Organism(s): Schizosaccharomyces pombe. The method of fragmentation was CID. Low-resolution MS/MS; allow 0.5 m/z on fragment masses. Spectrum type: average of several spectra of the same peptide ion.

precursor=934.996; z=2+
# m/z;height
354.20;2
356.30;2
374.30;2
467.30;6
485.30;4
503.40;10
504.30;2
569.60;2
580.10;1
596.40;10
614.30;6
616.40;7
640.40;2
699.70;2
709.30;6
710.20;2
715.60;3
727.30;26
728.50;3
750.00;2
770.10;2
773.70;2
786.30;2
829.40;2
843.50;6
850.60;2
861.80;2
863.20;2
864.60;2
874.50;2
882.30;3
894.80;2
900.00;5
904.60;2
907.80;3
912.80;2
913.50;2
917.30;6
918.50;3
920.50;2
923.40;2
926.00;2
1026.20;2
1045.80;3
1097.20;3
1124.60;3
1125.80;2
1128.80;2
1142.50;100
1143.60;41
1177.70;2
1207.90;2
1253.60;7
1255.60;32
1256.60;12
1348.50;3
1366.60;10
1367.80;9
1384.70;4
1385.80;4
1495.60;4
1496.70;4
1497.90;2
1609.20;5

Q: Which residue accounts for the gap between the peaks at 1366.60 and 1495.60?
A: Subtraction gives 129.00, which matches the residue mass of glutamate (E) (129.04).

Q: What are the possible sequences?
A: EEILELPSDGAVIEINK
Reliability: 99%

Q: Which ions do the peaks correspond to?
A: b_3-H2O 354.20 | y_3-H2O 356.30 | y_3 374.30 | b_4-H2O 467.30 | y_4 503.40 | y_4 isotope 504.30 | b_5-H2O 596.40 | b_5 614.30 | y_5 616.40 | b_6-H2O 709.30 | b_6-H2O isotope 710.20 | y_6 715.60 | b_6 727.30 | y_8 843.50 | p-H2O^2 926.00 | y_11-H2O 1124.60 | y_11 1142.50 | y_11 isotope 1143.60 | b_12 1253.60 | y_12 1255.60 | y_12 isotope 1256.60 | b_13 1366.60 | y_13 1384.70 | y_13 isotope 1385.80 | b_14 1495.60 | b_14 isotope 1496.70

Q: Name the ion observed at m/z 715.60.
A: The ion y_6 accounts for m/z 715.60: the last 6 residues (VIEINK), charge 1+.

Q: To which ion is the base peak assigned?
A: The signal at m/z 1142.50 is annotated y_11: the last 11 residues (PSDGAVIEINK), charge 1+.